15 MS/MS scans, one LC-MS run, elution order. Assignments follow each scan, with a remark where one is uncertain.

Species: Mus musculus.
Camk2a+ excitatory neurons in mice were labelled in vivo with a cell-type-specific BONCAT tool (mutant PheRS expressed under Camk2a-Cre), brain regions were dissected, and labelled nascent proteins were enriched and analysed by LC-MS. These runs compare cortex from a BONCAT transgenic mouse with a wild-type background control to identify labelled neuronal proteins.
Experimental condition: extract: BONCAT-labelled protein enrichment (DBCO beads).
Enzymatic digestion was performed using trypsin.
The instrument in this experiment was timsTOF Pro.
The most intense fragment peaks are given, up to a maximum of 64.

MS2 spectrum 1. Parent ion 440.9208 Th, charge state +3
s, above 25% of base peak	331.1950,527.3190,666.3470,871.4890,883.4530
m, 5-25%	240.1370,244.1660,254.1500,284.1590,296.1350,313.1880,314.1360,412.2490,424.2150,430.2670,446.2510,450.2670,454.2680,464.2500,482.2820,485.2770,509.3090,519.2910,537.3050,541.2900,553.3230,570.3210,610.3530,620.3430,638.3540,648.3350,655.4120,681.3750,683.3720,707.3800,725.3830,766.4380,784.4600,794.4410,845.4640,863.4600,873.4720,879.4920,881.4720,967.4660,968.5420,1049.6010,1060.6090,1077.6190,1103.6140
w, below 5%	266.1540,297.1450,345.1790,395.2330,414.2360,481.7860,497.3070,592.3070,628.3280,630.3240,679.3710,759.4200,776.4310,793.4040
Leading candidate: (pyro)-EIKPSEKPVSPK
Estimated probability: 0.75
Other contenders: other, probability 0.25
What each peak is:
y2 244.1660
int(PVS) 284.1590
y3-H2O 313.1880
int(PSE) 314.1360
y3 331.1950
int(SEK) 345.1790
y4 430.2670
b8++ 446.2510
b4 450.2670
int(EKPV) 454.2680
y5-H2O 509.3090
b5-H2O 519.2910
y5 527.3190
b5 537.3050
a6 638.3540
b6-H2O 648.3350
y6 655.4120
b6 666.3470
b7-H2O 776.4310
y7 784.4600
b7 794.4410
y8 871.4890
y9 968.5420

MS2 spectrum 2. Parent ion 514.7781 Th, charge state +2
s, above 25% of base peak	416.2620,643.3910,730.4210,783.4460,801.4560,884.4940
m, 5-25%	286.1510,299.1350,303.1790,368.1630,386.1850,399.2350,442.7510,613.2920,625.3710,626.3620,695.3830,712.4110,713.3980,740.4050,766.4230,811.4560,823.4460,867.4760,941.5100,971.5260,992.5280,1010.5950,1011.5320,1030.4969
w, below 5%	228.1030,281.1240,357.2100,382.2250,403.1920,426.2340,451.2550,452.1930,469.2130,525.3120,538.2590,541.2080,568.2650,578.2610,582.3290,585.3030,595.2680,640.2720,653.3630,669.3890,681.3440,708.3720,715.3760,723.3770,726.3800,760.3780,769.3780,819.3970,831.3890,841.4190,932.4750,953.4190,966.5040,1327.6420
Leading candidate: GST(-h2o)ASQVLQR
Estimated probability: 0.80
Other contenders: other, probability 0.20
What each peak is:
b4-H2O 281.1240
y2-NH3 286.1510
b4 299.1350
y2 303.1790
y3-NH3 399.2350
y3 416.2620
y8++ 442.7510
a7 585.3030
b7 613.2920
y5-NH3 626.3620
y5 643.3910
b8-H2O 708.3720
y6-H2O 712.4110
y6-NH3 713.3980
b8 726.3800
y6 730.4210
y7-H2O 783.4460
y7 801.4560
y8-NH3 867.4760
y8 884.4940
y9 971.5260

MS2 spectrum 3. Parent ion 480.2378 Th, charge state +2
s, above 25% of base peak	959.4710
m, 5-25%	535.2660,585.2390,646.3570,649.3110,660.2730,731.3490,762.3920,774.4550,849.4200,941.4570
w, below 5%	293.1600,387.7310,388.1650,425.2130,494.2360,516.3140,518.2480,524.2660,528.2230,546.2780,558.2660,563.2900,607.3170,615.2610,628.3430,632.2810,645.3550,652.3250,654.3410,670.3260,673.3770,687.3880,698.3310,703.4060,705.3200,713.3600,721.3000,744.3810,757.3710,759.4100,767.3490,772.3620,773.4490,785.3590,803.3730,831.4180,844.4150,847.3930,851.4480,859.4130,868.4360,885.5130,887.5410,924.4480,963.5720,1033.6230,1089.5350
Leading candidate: QS(-h2o)LNC(cam)LSR
Estimated probability: 0.75
Other contenders: other, probability 0.25
What each peak is:
b3-H2O 293.1600
int(LNC(cam)) 388.1650
b4 425.2130
y4-NH3 518.2480
y4 535.2660
b5 585.2390
y5-NH3 632.2810
y5 649.3110
b6 698.3310
y6-H2O 744.3810
a7 757.3710
y6 762.3920
b7-H2O 767.3490
b7 785.3590
y7 831.4180
precursor 959.4710

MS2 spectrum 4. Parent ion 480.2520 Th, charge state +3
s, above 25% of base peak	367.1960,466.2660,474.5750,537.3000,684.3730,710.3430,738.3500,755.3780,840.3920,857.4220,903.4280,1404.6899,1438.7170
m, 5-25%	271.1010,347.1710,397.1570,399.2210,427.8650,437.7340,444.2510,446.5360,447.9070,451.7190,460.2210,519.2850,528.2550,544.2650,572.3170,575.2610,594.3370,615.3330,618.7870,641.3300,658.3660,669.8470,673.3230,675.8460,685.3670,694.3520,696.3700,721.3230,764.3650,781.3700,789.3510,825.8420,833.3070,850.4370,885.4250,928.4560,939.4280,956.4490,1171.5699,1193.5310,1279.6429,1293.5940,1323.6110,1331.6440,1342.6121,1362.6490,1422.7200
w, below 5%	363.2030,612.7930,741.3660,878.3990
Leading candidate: SRVTQS(-h2o)NFAVGYK
Estimated probability: 0.90
Precursor error: -1.6 ppm
Cleavages seen: 7 of 12
Order taken from the database: S1-T4, G11-K13
What each peak is:
y3 367.1960
b4 444.2510
b8++ 451.7190
y4 466.2660
precursor-NH3+++ 474.5750
y5 537.3000
b5 572.3170
b6 641.3300
y6 684.3730
b7-NH3 738.3500
b7 755.3780
b8-NH3 885.4250
b9-NH3 956.4490

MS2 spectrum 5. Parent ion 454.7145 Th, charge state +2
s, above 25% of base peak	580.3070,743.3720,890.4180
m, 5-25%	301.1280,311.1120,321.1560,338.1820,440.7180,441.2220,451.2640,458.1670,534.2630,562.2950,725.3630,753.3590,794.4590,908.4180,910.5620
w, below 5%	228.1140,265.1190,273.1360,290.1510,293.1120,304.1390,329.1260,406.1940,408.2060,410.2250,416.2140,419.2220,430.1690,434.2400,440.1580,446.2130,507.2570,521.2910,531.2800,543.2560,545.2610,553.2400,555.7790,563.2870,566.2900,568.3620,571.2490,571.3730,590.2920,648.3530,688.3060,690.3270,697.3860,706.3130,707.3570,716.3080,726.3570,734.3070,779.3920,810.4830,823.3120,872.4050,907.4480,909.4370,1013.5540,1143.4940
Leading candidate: T(-h2o)MNEIYR
Estimated probability: 0.85
Other contenders: other, probability 0.15
Precursor error: -8.5 ppm
Cleavages seen: 4 of 6
Order taken from the database: T1-N3
What each peak is:
a3 301.1280
b3-H2O 311.1120
y2-NH3 321.1560
b3 329.1260
y2 338.1820
int(EIY) 406.1940
y3-NH3 434.2400
b4-H2O 440.1580
y3 451.2640
b4 458.1670
a5 543.2560
b5-H2O 553.2400
y4-H2O 562.2950
y4-NH3 563.2870
b5 571.2490
y4 580.3070
b6-H2O 716.3080
b6 734.3070

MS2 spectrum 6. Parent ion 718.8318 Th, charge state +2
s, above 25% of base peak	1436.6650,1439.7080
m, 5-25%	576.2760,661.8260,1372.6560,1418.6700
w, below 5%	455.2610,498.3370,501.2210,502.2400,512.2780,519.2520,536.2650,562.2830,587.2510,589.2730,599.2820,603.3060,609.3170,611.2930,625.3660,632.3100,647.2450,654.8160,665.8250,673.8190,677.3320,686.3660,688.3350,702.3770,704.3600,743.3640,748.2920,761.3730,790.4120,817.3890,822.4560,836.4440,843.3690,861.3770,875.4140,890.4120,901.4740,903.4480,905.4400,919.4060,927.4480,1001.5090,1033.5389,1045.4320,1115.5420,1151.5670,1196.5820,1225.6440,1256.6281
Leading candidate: C(pyrocam)PYKDTLGPM(ox)QK
Estimated probability: 0.35
Other contenders: other, probability 0.65
What each peak is:
y4-CH4SO 455.2610
y4-NH3 502.2400
y5-CH4SO 512.2780
y4 519.2520
y5 576.2760
y6-CH4SO 625.3660
b5 647.2450
b6 748.2920
y7 790.4120
b7-H2O 843.3690
b7 861.3770
y8 905.4400
y9 1033.5389
y10 1196.5820

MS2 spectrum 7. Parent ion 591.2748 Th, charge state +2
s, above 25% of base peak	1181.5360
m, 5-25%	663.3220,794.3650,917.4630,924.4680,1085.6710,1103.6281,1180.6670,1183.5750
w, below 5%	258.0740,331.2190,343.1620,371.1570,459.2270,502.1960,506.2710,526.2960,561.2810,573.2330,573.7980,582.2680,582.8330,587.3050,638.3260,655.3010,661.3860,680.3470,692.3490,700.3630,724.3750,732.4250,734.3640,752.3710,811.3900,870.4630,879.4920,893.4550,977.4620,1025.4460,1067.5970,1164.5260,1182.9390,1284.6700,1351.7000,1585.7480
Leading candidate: (fo)-GGDLMAYDRR
Estimated probability: 0.80
Other contenders: other, probability 0.20
What each peak is:
b3 258.0740
y2 331.2190
a4 343.1620
b4 371.1570
b5 502.1960
b6 573.2330
precursor-H2O++ 582.2680
y5-NH3 663.3220
y5 680.3470
y6-NH3 794.3650
y6 811.3900
y7 924.4680
precursor 1181.5360

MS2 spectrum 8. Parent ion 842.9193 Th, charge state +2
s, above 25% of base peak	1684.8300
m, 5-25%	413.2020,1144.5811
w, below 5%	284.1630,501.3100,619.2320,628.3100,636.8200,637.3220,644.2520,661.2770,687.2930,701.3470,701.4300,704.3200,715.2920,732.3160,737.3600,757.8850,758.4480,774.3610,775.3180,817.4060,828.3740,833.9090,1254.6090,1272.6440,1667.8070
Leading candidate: (fo)-AALEQPC(cam)EGSLTRPK
Estimated probability: 0.85
Other contenders: other, probability 0.15
Precursor error: -0.6 ppm
Cleavages seen: 7 of 14
Order taken from the database: A1-A2, P6-E8, S10-L11, T12-K15
What each peak is:
b3 284.1630
b4 413.2020
y4 501.3100
y11-NH3++ 628.3100
y11++ 636.8200
y12++ 701.3470
y6 701.4300
y13++ 757.8850
y7 758.4480
precursor-H2O++ 833.9090
y10 1144.5811
y11-H2O 1254.6090
y11 1272.6440
precursor 1684.8300

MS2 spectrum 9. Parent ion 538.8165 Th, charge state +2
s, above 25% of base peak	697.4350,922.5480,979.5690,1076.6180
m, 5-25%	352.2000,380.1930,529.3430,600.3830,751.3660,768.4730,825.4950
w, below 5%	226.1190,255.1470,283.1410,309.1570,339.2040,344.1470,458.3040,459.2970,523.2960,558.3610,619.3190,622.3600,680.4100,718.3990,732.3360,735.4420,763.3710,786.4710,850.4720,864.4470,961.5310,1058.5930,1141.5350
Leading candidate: PGPGAPAAVLAR
Estimated probability: 0.99
Precursor error: +4.3 ppm
Cleavages seen: 8 of 11
Cleavage: one end was not made by the enzyme
Order taken from the database: V9-R12
What each peak is:
int(PGA) 226.1190
int(GPGA) 283.1410
b4 309.1570
int(PAAV) 339.2040
a5 352.2000
b5 380.1930
y4 458.3040
y5 529.3430
y6 600.3830
b8 619.3190
y7-NH3 680.4100
y7 697.4350
y8 768.4730
y9 825.4950
y10 922.5480
y11 979.5690
precursor 1076.6180

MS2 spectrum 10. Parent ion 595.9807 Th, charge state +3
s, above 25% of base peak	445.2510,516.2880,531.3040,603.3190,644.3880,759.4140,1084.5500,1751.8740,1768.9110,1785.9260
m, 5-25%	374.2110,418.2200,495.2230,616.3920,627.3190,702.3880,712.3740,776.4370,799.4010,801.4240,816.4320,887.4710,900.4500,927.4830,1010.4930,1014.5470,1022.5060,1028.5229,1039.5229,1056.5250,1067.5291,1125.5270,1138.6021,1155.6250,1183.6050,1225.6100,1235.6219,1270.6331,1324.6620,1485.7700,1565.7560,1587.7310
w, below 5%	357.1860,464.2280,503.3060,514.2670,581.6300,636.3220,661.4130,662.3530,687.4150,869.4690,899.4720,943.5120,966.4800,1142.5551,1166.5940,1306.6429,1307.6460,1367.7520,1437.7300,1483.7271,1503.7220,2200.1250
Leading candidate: RNFILDQT(-h2o)NVSAAAQR
Estimated probability: 0.90
Precursor error: -4.4 ppm
Cleavages seen: 11 of 15
Order taken from the database: R1-F3, A14-R16
What each peak is:
y3-NH3 357.1860
y3 374.2110
b3 418.2200
y4 445.2510
a4 503.3060
y10++ 514.2670
y5 516.2880
b4 531.3040
y6 603.3190
a5 616.3920
b11-NH3++ 627.3190
b5 644.3880
y7 702.3880
b6 759.4140
y8-NH3 799.4010
y8 816.4320
b7-H2O 869.4690
b7 887.4710
y9 899.4720
y10-NH3 1010.4930
b9-NH3 1067.5291
b9 1084.5500
y11-NH3 1125.5270
y11 1142.5551
b10-NH3 1166.5940
b12-NH3 1324.6620
precursor 1785.9260

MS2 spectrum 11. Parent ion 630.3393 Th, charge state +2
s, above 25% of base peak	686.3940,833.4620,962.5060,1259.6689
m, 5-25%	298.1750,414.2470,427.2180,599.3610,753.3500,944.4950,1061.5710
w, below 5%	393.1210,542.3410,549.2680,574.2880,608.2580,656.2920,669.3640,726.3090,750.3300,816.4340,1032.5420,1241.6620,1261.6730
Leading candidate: (fo)-GIVEFSGKPAAR
Estimated probability: 0.85
Other contenders: other, probability 0.15
Precursor error: -2.3 ppm
Cleavages seen: 7 of 11
Order taken from the database: G1-I2, P9-R12
What each peak is:
b3 298.1750
y4 414.2470
b4 427.2180
y5 542.3410
b5 574.2880
y6 599.3610
y7-NH3 669.3640
y7 686.3940
y8-NH3 816.4340
y8 833.4620
y9-H2O 944.4950
y9 962.5060
y10 1061.5710
precursor 1259.6689

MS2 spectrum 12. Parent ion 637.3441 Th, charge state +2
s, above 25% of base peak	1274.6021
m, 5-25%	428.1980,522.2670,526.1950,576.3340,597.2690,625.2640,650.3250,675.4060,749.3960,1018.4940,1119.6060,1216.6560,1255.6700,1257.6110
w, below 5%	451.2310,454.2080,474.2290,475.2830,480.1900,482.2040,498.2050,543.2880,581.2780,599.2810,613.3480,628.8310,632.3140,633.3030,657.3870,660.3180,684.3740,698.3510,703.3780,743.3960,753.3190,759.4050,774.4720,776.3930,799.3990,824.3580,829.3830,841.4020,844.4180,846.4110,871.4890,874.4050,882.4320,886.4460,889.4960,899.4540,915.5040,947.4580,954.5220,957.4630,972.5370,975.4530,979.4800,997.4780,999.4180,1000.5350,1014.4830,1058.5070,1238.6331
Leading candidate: GPFT(-h2o)DVVTTNLK
Estimated probability: 0.70
Other contenders: GPFTD(-h2o)VVTTNLK, probability 0.20
What each peak is (top candidate):
y4 475.2830
b5-H2O 482.2040
y5 576.3340
b6-H2O 581.2780
b6 599.2810
precursor-NH3++ 628.8310
y6-H2O 657.3870
y6 675.4060
b7 698.3510
y7 774.4720
b8 799.3990
y8-H2O 871.4890
b9-H2O 882.4320
y8 889.4960
y9-H2O 954.5220
y9 972.5370
b10 1014.4830
y10 1119.6060
y11 1216.6560

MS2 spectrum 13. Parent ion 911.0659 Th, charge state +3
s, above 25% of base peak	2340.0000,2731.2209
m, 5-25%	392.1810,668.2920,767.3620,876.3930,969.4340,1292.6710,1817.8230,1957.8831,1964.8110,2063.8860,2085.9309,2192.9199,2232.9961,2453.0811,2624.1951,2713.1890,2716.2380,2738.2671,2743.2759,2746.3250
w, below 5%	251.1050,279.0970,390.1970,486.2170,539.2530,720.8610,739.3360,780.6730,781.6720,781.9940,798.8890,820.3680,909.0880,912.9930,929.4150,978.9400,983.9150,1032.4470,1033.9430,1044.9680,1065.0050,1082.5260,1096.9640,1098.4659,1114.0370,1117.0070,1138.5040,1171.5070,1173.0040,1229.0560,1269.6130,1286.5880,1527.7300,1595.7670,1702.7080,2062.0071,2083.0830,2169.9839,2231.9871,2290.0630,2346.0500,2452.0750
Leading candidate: DYIFEVM(diox)DC(cam)SM(ox)PLIGEHQVEDR
Estimated probability: 0.35
Other contenders: other, probability 0.65
What each peak is:
a2 251.1050
b2 279.0970
b3 392.1810
b4 539.2530
b5 668.2920
b6 767.3620
y19+++ 780.6730
y8 969.4340
y17++ 1032.4470
y9 1082.5260
y18++ 1096.9640
b18-H2O++ 1098.4659
y11 1292.6710
y16 1964.8110
y17 2063.8860
y18 2192.9199
y19 2340.0000
y20 2453.0811

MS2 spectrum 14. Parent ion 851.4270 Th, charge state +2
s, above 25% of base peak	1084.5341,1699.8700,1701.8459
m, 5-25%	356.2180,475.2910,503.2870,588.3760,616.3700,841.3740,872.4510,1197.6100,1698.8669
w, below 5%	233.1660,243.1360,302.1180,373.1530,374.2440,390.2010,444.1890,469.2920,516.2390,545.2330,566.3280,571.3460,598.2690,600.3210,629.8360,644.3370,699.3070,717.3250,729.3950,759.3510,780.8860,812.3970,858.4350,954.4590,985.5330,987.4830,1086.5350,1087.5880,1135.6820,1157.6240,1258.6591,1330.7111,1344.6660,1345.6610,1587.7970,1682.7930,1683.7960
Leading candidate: (fo)-LC(cam)AATATILDKPEDR
Estimated probability: 0.40
Other contenders: other, probability 0.60
What each peak is:
b2 302.1180
b3 373.1530
b4 444.1890
y4 516.2390
b5 545.2330
b6-H2O 598.2690
y11++ 629.8360
y5 644.3370
b7-H2O 699.3070
b7 717.3250
y6 759.3510
y14++ 780.8860
b8-H2O 812.3970
y7 872.4510
y8 985.5330
y10 1157.6240
y11 1258.6591
precursor 1701.8459

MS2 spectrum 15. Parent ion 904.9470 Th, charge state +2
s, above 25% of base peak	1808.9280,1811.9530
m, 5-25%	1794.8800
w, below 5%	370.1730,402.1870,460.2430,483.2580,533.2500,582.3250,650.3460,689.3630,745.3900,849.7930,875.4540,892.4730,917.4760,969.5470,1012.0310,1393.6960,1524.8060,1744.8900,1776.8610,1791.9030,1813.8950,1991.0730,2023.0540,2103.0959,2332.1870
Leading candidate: (fo)-GVNAIVYM(ox)IDAADREK
Estimated probability: 0.35
Other contenders: other, probability 0.65
What each peak is:
b4 370.1730
b5 483.2580
b6 582.3250
y6 689.3630
b7 745.3900
y8 917.4760